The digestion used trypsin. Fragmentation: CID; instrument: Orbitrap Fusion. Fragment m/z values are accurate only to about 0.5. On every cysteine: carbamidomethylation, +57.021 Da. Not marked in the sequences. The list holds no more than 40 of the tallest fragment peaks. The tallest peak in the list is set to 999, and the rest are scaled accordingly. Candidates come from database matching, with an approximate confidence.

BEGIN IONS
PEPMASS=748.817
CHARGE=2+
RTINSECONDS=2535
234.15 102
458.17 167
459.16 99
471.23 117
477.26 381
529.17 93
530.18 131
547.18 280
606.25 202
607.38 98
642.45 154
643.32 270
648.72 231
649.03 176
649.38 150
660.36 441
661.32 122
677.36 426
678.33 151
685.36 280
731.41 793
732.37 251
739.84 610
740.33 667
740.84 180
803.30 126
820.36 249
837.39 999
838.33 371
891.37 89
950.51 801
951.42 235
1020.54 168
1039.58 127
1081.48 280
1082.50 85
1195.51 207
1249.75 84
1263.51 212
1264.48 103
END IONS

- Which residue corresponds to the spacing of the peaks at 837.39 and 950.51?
  It works out to 113.12, which fits leucine or isoleucine (L/I) (residue mass 113.08).

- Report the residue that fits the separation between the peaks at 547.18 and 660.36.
  Delta = 113.18; match: leucine or isoleucine (L/I) (residue mass 113.08).

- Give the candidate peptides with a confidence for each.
  AETNMLCAENESK 99%

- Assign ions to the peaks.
  y2 at 234.15; y4 at 477.26; b5-18 at 529.17; b5-17 at 530.18; b5 at 547.18; y5 at 606.25; y5 M+1 at 607.38; b6-17 at 643.32; y11^2 at 648.72; b6 at 660.36; b6 M+1 at 661.32; y6 at 677.36; y6 M+1 at 678.33; p-18^2 at 739.84; b7-17 at 803.30; b7 at 820.36; y7 at 837.39; y7 M+1 at 838.33; b8 at 891.37; y8 at 950.51; y8 M+1 at 951.42; b9 at 1020.54; y9 at 1081.48; y9 M+1 at 1082.50; y10 at 1195.51; b11 at 1263.51; b11 M+1 at 1264.48